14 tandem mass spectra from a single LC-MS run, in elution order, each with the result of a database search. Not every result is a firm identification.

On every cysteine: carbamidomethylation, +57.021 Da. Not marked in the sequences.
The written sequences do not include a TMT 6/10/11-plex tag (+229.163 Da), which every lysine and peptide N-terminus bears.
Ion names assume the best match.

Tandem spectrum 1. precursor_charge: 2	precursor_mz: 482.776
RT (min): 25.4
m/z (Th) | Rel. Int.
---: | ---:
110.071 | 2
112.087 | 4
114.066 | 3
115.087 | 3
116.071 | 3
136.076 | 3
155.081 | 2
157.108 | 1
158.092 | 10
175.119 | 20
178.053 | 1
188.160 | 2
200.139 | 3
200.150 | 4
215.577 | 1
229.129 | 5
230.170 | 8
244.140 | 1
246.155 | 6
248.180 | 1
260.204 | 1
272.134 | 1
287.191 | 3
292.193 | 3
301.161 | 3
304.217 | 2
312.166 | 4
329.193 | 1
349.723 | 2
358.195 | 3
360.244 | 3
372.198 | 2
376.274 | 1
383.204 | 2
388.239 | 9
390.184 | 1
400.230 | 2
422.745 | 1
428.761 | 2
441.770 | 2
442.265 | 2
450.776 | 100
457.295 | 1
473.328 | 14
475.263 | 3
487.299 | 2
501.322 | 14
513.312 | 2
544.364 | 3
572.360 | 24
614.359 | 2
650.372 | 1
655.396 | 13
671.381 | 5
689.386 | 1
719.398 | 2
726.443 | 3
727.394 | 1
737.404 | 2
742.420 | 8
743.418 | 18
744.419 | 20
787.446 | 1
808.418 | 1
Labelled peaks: 112.09 (R-NH3 immonium), 157.11 (y1-H2O), 158.09 (y1-NH3), 175.12 (y1), 229.13 (y2-NH3), 230.17 (intact tag), 246.16 (y2), 287.19 (b1), 329.19 (y3-CH4SO), 360.24 (a2), 388.24 (b2), 400.23 (y4-CH4SO), 450.78 (precursor-CH4SO++), 473.33 (a3), 501.32 (b3), 513.31 (y5-CH4SO), 544.36 (a4), 572.36 (b4), 614.36 (y6-CH4SO), 655.40 (b5-CH4SO), 719.40 (b5)
Interpretation: GTIAM(ox)AR (uncertain, 50%); GTLAM(ox)AR (outside chance, 25%)
The I/L forms fit the peaks equally well.

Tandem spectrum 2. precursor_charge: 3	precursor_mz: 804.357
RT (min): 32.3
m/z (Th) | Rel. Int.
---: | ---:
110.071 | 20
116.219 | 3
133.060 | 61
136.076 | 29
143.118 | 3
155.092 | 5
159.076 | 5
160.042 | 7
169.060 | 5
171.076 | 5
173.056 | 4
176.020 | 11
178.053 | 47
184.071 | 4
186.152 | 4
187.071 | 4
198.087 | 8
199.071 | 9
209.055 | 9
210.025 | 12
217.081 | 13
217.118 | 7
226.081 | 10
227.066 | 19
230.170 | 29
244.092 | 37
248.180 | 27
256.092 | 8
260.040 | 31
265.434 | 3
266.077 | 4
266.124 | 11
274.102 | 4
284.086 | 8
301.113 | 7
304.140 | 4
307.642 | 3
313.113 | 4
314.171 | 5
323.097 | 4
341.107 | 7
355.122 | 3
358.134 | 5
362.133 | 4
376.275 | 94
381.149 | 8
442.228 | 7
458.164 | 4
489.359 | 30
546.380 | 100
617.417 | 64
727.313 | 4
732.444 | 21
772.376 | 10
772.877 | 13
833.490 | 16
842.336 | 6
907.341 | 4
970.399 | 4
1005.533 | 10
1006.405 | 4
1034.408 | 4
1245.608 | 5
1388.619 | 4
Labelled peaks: none made
Interpretation: none found

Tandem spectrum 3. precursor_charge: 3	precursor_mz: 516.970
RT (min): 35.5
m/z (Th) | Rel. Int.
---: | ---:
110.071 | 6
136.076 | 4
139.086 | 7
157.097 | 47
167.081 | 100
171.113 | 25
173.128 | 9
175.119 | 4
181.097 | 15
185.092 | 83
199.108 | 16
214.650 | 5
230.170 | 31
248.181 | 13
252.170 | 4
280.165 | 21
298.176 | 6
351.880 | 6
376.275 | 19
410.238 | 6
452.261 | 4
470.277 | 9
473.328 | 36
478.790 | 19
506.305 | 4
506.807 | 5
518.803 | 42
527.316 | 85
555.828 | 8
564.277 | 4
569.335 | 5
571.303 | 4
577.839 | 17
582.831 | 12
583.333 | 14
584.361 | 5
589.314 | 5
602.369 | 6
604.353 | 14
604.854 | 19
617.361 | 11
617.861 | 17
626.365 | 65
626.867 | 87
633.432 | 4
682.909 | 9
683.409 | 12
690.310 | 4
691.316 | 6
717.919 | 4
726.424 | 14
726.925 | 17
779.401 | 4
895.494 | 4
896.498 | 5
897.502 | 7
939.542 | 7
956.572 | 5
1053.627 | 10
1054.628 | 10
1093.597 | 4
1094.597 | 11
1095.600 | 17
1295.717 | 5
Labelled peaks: none made
Interpretation: unknown

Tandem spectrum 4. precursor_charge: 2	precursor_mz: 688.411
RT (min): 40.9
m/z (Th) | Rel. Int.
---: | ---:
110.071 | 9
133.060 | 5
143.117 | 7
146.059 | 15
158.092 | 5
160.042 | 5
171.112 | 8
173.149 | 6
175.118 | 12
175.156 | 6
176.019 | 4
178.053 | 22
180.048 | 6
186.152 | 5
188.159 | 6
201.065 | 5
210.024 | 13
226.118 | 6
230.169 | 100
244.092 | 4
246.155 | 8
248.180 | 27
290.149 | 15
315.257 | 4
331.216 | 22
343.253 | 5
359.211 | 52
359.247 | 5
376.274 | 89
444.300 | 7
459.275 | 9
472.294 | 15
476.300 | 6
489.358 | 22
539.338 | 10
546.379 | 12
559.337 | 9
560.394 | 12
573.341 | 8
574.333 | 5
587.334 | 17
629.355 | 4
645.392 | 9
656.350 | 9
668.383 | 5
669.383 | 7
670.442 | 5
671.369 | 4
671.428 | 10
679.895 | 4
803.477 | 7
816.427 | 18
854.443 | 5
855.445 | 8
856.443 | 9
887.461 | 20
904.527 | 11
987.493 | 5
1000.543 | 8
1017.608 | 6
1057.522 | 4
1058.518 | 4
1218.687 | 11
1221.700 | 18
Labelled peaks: 230.17 (intact tag), 331.22 (a1), 359.21 (b1), 359.25 (y1-NH3), 376.27 (y1), 444.30 (a2), 472.29 (b2), 489.36 (y2), 560.39 (y3), 573.34 (b3), 670.44 (y4-H2O), 671.43 (y4-NH3), 679.90 (precursor-NH3++), 803.48 (y5), 816.43 (b5), 887.46 (b6), 904.53 (y6), 1000.54 (b7), 1017.61 (y7)
Interpretation: EITDQAIK (favoured, 80%)

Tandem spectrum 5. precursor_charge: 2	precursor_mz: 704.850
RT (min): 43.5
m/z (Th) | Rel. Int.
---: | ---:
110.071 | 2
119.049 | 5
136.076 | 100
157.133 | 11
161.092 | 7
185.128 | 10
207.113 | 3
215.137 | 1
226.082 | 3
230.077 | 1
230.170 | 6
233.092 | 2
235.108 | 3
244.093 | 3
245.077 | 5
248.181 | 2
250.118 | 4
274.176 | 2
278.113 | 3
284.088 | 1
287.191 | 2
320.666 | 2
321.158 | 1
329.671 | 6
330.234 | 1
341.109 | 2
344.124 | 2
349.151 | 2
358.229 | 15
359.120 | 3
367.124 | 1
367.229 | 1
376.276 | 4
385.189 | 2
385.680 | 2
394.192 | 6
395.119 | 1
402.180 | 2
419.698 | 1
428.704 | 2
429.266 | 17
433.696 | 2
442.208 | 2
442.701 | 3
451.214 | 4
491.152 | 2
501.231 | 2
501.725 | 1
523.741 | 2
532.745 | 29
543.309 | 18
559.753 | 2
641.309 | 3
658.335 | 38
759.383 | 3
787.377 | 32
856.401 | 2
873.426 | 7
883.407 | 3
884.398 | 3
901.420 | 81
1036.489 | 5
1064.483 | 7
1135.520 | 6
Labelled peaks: none made
Interpretation: not identified

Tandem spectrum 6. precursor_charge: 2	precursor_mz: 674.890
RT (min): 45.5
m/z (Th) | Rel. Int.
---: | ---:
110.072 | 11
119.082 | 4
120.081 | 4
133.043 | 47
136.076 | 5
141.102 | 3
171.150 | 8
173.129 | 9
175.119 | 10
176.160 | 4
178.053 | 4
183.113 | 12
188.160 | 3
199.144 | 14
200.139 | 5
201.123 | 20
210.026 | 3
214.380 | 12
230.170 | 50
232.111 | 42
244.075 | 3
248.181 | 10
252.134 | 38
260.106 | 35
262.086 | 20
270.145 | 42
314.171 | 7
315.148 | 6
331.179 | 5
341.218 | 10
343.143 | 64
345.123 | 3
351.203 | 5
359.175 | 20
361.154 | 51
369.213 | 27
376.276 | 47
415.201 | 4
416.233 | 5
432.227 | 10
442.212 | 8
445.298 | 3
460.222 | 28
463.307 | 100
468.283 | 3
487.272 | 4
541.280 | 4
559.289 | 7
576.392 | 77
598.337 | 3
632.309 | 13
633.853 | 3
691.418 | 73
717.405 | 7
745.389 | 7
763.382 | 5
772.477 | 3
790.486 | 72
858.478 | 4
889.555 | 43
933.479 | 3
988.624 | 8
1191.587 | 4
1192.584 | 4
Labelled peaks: none made
Interpretation: unidentified
Seems to contain ions of: ADTDILMGQR (2+, m/z 674.86): 175.12 (y1), 416.23 (b2), 632.31 (b4), 717.41 (y6), 745.39 (b5), 858.48 (b6), 933.48 (y8)

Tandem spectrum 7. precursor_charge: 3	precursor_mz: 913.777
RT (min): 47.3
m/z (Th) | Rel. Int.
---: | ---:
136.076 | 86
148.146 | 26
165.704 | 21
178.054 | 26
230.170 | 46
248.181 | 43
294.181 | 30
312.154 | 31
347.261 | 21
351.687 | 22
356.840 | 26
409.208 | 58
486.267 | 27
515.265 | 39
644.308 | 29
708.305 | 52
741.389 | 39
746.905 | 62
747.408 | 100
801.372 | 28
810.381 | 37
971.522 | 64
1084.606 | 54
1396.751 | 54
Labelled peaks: none made
Interpretation: not identified

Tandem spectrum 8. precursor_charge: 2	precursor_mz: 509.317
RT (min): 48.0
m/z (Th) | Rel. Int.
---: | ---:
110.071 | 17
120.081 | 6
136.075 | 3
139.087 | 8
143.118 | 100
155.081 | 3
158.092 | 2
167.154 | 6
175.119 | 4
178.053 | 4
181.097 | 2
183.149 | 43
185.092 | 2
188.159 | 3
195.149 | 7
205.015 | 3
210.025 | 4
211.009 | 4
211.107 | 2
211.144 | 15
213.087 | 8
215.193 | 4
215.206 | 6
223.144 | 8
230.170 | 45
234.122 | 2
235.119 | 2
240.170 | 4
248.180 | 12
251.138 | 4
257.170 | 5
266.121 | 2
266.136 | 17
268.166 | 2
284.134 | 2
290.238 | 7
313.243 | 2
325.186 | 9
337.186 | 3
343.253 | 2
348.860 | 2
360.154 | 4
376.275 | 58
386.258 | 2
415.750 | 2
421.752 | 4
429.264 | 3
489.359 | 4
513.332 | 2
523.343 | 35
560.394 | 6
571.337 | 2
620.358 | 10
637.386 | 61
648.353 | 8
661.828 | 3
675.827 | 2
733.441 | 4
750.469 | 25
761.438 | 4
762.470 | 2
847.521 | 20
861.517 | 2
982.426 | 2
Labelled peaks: none made
Interpretation: no confident match

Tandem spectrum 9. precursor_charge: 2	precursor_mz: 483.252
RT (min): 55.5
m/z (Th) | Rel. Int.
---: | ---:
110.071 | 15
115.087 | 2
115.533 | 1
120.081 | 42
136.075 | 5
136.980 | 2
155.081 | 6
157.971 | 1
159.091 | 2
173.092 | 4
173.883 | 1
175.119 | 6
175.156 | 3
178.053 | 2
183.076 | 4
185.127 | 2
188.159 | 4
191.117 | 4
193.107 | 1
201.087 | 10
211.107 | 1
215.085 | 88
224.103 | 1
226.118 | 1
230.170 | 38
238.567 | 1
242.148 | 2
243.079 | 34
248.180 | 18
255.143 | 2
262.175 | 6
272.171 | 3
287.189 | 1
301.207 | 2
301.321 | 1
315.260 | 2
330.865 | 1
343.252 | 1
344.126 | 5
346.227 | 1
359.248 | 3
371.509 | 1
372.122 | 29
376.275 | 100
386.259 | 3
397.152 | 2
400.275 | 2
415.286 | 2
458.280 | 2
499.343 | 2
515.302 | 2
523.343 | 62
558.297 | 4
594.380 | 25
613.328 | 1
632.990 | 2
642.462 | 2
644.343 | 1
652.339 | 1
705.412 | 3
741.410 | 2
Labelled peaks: none made
Interpretation: unknown

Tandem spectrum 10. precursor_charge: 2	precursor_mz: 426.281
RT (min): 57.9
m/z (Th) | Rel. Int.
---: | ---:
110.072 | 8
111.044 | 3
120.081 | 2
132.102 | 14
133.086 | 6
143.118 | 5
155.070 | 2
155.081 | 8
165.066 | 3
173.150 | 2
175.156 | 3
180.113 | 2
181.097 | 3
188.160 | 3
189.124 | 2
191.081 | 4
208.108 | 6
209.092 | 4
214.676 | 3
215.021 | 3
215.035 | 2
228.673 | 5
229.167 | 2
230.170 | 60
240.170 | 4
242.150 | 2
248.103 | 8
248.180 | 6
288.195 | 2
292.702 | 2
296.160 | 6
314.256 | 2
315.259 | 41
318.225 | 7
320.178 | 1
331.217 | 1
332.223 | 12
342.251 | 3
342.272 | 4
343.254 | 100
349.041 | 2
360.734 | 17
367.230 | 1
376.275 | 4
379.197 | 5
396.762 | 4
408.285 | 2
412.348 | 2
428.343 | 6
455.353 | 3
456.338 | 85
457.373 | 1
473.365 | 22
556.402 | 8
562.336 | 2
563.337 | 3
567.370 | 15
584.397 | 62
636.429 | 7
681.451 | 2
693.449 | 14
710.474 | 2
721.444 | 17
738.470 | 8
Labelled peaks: none made
Interpretation: no confident match

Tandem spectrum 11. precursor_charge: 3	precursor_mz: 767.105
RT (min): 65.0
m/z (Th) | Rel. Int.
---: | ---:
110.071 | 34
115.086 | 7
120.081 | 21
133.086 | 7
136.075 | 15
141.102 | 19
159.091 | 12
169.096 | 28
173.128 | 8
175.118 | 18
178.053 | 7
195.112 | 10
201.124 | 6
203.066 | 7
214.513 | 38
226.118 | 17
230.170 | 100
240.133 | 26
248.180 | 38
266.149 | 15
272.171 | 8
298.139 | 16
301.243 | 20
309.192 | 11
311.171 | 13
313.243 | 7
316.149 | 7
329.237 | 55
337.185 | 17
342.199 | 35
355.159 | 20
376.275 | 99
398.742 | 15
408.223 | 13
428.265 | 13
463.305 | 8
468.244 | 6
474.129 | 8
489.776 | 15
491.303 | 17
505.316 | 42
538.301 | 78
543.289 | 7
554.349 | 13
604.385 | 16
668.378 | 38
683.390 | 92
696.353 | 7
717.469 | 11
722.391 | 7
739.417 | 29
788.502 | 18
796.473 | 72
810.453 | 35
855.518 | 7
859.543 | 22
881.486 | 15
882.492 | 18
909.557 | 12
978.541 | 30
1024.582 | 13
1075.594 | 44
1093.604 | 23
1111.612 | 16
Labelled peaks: none made
Interpretation: no confident match

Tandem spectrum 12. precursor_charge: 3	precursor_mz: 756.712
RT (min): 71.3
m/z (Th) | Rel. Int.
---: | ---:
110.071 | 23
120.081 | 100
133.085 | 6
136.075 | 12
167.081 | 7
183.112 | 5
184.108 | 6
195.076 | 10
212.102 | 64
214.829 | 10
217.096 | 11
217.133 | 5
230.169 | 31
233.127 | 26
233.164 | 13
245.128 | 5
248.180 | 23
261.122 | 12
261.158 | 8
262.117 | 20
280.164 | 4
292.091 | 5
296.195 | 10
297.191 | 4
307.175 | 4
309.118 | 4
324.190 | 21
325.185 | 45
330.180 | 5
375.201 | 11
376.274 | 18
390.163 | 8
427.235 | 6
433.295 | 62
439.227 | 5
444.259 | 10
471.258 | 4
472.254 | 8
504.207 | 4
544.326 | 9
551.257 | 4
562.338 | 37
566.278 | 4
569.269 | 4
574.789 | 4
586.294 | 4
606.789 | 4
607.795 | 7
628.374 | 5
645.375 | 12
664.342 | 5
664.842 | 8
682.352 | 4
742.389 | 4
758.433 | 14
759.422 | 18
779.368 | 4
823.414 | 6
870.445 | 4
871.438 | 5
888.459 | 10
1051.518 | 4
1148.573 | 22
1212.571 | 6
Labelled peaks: none made
Interpretation: unidentified

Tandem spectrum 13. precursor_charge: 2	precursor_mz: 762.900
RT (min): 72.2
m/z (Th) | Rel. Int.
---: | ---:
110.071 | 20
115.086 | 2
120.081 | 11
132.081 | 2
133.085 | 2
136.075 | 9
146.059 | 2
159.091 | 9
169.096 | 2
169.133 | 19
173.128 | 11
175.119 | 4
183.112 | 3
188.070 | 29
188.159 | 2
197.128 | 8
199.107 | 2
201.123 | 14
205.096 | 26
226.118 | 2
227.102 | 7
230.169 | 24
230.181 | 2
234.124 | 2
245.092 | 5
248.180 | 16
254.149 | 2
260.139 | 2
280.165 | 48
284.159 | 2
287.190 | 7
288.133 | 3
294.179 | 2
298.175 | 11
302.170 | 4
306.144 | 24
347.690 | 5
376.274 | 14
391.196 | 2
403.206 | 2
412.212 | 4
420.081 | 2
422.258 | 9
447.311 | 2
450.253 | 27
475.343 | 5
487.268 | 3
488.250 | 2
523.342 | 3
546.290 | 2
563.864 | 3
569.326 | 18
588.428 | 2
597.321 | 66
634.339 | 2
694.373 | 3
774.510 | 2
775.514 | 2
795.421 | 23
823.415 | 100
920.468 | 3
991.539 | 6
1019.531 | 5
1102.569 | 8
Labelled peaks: none made
Interpretation: none found

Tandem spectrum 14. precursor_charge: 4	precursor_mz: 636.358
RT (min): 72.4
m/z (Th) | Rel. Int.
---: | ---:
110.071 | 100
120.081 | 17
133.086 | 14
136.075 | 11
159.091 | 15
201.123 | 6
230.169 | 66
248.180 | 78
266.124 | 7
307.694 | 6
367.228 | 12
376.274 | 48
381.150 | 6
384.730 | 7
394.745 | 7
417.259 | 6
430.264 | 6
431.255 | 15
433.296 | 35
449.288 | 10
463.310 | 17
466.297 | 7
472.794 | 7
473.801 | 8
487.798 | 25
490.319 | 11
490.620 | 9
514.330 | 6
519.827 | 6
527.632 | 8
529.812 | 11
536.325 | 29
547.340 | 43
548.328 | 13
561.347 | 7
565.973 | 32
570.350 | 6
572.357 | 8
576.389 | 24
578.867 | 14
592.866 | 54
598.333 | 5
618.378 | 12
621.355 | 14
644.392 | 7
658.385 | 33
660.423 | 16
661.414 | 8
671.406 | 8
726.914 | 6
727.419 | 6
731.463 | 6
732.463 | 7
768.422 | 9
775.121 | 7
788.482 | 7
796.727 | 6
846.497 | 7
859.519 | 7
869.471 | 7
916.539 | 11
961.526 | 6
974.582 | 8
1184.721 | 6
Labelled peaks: none made
Interpretation: none found
Seems to contain ions of: AVFALGAGVDSILSK (3+, m/z 636.05): 376.27 (y1), 463.31 (y2), 576.39 (y3), 618.38 (b4), 731.46 (b5), 788.48 (b6), 859.52 (b7), 916.54 (b8)

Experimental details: Protease: trypsin.